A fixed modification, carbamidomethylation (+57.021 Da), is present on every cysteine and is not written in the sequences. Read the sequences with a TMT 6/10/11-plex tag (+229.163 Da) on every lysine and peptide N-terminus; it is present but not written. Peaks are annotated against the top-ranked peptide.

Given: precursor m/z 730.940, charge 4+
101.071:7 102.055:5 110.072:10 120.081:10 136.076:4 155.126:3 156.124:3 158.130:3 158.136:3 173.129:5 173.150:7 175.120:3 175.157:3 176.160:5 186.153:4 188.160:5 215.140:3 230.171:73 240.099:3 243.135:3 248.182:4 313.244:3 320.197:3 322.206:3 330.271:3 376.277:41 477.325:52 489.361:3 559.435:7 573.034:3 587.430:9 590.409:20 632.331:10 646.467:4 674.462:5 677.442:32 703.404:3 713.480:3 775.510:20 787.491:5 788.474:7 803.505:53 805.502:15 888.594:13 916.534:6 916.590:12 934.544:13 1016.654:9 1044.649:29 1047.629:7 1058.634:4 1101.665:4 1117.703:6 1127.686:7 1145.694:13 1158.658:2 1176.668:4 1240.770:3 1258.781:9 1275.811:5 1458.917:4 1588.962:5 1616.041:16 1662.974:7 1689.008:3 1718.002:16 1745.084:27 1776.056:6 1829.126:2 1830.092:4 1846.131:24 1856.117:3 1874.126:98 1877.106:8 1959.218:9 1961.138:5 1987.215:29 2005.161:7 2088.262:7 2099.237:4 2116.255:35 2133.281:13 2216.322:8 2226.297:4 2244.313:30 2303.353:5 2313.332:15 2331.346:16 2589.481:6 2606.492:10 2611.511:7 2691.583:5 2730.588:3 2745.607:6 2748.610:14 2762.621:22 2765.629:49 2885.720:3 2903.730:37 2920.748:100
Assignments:
376.277 y1 +K
477.325 y2 +T
590.409 y3 +L
677.442 y4 +S
805.502 y5 +Q
934.544 y6 +E
1047.629 y7 +I
1176.668 y8 +E
1662.974 y10 +KE
1776.056 y11 +L
1877.106 y12 +T
2005.161 y13 +Q
587.430 b1 +K
674.462 b2 +S
803.505 b3 +E
916.590 b4 +I
1044.649 b5 +Q
1145.694 b6 +T
1258.781 b7 +L
1616.041 b8 +K
1745.084 b9 +E
1874.126 b10 +E
1987.215 b11 +I
2116.255 b12 +E
1058.634 b12++
2244.313 b13 +Q
2331.346 b14 +S
787.491 y5-H2O
788.474 y5-NH3
916.534 y6-H2O
1158.658 y8-H2O
1127.686 b6-H2O
1240.770 b7-H2O
1856.117 b10-H2O
2099.237 b12-NH3
2226.297 b13-H2O
2313.332 b14-H2O
559.435 a1
646.467 a2
775.510 a3
888.594 a4
1016.654 a5
1117.703 a6
1846.131 a10
1959.218 a11
2088.262 a12
2216.322 a13
2303.353 a14
2920.748 precursor
215.140 internal TL
243.135 internal EI
101.071 Imm-Q
102.055 Imm-E
230.171 tag ion
Best candidate: KSEIQTLKEEIEQSLTK
Est. probability: 99%
Modified residues: only the fixed ones
Chemical formula: C118[13C]16H230N26[15N]4O40
Calculated monoisotopic mass: 2919.7304 Da
Matched intensity: 74%
Protein's organism: Homo sapiens
Precursor neutral mass: 2919.731 Da
Order taken from the database: none

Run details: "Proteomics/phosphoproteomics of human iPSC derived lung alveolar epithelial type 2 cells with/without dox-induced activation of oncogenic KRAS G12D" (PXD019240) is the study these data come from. Sample: Homo sapiens. Recorded for this sample: strain: iPSC line with NKX2-1 GFP and SFTPC tdTomato reporters; material: iPSC-derived alveolar epithelial type 2 cells; genotype: doxycycline-inducible KRAS G12D in AAVS1; extract: whole proteome; tmt mix: doxycycline vs vehicle. Proteins were subjected to digestion with trypsin. Instrument used: Q Exactive HF-X. Processing: isotope clusters collapsed and converted to charge 1; other peaks left as measured.